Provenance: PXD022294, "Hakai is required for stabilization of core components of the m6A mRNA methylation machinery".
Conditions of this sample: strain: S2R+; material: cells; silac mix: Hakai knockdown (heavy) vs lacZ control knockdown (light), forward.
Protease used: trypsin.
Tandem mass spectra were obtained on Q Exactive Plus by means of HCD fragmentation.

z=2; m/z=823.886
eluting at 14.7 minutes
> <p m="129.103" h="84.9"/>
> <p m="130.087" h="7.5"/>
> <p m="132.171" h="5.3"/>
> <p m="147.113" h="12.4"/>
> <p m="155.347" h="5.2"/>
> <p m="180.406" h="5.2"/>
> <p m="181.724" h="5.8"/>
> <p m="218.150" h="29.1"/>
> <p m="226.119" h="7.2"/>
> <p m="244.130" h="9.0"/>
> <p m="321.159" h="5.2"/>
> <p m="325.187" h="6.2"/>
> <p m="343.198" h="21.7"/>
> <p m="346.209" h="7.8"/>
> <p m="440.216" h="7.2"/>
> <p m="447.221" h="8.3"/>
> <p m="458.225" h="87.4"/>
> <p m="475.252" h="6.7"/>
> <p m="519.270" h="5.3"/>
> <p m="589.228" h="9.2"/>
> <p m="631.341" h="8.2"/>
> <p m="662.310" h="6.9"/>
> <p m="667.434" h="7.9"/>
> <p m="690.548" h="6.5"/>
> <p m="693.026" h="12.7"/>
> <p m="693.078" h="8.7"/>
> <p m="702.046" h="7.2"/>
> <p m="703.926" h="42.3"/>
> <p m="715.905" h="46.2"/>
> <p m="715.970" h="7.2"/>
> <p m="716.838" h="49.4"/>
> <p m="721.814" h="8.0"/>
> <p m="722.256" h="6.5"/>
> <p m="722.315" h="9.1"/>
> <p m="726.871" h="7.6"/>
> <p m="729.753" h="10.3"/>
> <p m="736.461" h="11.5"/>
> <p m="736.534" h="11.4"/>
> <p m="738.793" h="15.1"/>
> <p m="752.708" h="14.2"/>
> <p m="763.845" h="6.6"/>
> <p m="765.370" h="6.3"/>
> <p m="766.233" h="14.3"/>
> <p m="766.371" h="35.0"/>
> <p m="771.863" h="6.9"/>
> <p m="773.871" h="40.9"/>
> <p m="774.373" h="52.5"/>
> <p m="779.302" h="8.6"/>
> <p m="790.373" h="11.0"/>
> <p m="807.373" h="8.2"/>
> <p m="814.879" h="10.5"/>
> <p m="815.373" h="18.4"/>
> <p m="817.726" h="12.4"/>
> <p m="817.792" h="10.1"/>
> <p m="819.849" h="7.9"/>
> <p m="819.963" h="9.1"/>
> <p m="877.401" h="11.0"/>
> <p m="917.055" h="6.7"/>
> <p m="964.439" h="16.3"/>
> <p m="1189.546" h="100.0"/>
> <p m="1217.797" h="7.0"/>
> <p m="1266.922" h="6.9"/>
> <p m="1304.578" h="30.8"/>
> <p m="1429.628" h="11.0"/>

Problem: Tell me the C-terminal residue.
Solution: Lysine [K].

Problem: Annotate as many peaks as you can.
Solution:
  1189.546 y12
  458.225 b4
  129.103 y1-18
  716.838 y14^2
  766.371 y15^2
  1304.578 y13
  218.150 y2
  343.198 b3
  815.373 precursor-17^2
  964.439 y10
  147.113 y1
  1429.628 b14
  790.373 y8
  877.401 y9
  814.879 precursor-18^2
  244.130 internal KD
  447.221 y4
  130.087 y1-17
  226.119 internal PQ
  440.216 b4-18
  325.187 b3-18

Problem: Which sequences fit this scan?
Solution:
#1 DVKDPQSSGSQANDAK 99%

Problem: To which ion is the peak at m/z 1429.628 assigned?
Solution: The peak at m/z 1429.628 is the ion b14, which here means the first 14 residues (DVKDPQSSGSQAND), charge 1+.

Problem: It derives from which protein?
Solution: AT18503p (CG11184, Q6NN82), residues 242 to 257; the same sequence is also encoded elsewhere (other genes: 1).

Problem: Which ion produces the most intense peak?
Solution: For m/z 1189.546, the assignment is y12: the last 12 residues (PQSSGSQANDAK), charge 1+.

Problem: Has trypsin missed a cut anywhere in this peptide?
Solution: No cut occurred after K3, so the count is 1.